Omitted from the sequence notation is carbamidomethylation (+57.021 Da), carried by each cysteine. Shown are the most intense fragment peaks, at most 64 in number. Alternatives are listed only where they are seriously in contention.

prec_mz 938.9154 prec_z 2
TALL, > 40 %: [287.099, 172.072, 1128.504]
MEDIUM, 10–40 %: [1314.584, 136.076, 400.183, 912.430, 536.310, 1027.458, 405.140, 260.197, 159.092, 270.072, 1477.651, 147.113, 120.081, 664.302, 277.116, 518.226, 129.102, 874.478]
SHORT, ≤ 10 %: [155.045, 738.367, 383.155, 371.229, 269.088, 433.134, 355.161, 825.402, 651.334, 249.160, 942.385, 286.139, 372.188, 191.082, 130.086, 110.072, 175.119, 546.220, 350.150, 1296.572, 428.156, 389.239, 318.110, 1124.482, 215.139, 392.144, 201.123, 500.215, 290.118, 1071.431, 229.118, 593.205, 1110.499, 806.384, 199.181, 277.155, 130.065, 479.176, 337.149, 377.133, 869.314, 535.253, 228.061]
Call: NGDLYWTDSSSDFELK
Confidence: high
Backbone bonds with an ion: 14 of 15
Neutral mass: 1875.816 Da
Fragment annotation: 120.081 -> immonium F, 129.102 -> y1-H2O, 130.086 -> y1-NH3, 136.076 -> immonium Y, 147.113 -> y1, 155.045 -> b2-NH3, 159.092 -> immonium W, 172.072 -> b2, 201.123 -> internal DL-CO, 229.118 -> internal DL, 249.160 -> internal LY-CO, 260.197 -> y2, 269.088 -> b3-H2O, 270.072 -> b3-NH3, 277.116 -> internal FE, 277.155 -> internal LY, 286.139 -> internal GDL, 287.099 -> b3, 350.150 -> internal YW, 371.229 -> y3-H2O, 372.188 -> a4, 377.133 -> internal DSSS, 383.155 -> b4-NH3, 389.239 -> y3, 392.144 -> internal DFE, 400.183 -> b4, 479.176 -> internal SDFE, 536.310 -> y4, 546.220 -> b5-NH3, 651.334 -> y5, 738.367 -> y6, 825.402 -> y7, 912.430 -> y8, 1027.458 -> y9, 1110.499 -> y10-H2O, 1128.504 -> y10, 1296.572 -> y11-H2O, 1314.584 -> y11, 1477.651 -> y12

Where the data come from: The study's record names Spodoptera frugiperda and Trichoplusia ni. Sample details: strain: Sf21; material: cells; extract: tryptic peptides, high pH reversed-phase prefractionated; method: MaxQuant Andromeda peak list, HCD FTMS. The protein sample was treated with trypsin for digestion. Peaks come from MaxQuant's processed lists, in which most multiply charged fragments are given as 1+.